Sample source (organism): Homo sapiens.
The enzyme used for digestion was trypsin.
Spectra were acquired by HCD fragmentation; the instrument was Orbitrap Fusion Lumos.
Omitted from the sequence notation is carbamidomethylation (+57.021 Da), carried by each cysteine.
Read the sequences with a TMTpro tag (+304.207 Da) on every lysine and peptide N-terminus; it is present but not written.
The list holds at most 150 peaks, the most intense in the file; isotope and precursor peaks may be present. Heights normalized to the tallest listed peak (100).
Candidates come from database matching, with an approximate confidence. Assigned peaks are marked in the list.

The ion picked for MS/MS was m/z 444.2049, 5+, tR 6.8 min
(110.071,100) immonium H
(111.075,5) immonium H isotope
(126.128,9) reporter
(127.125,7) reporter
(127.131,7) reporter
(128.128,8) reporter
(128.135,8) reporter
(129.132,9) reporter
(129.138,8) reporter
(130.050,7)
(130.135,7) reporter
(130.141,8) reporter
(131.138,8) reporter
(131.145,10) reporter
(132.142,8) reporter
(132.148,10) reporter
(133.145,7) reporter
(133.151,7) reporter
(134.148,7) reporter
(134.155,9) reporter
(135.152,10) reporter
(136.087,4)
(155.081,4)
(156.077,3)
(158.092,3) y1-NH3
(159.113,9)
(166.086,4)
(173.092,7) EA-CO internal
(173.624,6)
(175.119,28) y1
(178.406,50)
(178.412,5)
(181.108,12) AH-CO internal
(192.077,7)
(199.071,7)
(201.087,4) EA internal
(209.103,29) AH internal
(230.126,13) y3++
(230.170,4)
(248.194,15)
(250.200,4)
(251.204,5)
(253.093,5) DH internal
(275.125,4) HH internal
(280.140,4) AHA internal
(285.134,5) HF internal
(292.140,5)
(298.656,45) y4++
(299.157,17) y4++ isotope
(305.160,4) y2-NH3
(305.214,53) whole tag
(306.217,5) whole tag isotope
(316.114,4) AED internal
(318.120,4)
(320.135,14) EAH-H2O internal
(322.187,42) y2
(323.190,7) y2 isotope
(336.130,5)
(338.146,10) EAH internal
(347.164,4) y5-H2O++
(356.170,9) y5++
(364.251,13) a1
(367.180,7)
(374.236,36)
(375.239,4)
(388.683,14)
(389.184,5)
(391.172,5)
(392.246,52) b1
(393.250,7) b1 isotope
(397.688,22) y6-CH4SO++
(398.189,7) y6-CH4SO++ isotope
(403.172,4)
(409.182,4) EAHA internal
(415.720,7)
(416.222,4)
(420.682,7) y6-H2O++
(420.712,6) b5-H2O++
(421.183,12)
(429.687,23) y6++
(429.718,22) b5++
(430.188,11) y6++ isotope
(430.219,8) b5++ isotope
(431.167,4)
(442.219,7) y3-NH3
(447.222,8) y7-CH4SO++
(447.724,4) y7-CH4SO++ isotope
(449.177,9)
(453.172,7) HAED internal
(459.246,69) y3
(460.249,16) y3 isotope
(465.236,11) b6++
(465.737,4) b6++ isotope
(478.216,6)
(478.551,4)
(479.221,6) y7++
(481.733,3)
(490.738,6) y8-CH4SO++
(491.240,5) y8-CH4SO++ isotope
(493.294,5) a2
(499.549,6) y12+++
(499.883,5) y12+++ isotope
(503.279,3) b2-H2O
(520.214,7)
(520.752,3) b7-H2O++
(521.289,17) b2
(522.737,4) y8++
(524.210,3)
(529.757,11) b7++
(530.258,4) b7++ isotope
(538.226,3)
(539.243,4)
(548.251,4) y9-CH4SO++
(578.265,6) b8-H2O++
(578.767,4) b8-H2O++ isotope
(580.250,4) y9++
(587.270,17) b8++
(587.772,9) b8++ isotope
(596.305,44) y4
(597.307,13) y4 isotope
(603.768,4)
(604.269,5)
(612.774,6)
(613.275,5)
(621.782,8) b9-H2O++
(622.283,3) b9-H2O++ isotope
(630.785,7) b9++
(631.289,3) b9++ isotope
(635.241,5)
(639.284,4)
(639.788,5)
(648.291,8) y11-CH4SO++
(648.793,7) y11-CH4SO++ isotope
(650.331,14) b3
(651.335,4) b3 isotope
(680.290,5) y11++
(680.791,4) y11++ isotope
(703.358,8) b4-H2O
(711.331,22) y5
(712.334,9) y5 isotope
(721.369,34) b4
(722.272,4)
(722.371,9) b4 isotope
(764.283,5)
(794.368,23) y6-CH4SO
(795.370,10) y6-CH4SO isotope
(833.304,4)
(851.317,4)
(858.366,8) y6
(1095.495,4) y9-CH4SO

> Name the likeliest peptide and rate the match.
SEEAHAEDSVM[+15.9949]DHHFR
Chance of being right: 99%

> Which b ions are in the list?
b1, b2, b3, b4, b5, b6, b7, b8 and b9.

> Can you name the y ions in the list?
y1, y2, y3, y4, y5, y6, y7, y8, y9, y11 and y12.

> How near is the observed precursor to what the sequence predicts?
Calc. m/z 444.2048, error +0.2 ppm.

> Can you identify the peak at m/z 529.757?
The signal at m/z 529.757 is annotated b7++: the first 7 residues (SEEAHAE), charge 2+.